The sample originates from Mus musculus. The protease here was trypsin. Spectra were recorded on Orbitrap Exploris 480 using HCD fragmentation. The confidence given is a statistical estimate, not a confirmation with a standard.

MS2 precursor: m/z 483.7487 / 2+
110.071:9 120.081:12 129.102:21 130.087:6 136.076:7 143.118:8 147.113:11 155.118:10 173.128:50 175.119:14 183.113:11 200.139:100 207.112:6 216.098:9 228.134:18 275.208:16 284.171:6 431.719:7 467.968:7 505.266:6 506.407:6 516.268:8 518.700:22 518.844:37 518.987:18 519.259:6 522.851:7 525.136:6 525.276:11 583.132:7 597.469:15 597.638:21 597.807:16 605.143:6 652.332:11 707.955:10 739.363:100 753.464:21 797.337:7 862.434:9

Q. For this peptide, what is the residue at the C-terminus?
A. K, lysine.

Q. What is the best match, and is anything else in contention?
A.
1. NISFN(deam)DKK (confidence 95%)

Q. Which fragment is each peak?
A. 147.113 = y1; 275.208 = y2; 505.266 = y4; 652.332 = y5; 739.363 = y6; 228.134 = b2; 129.102 = y1-H2O; 130.087 = y1-NH3; 200.139 = a2; 120.081 = immonium F

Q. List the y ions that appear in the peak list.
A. y1, y2, y4, y5 and y6.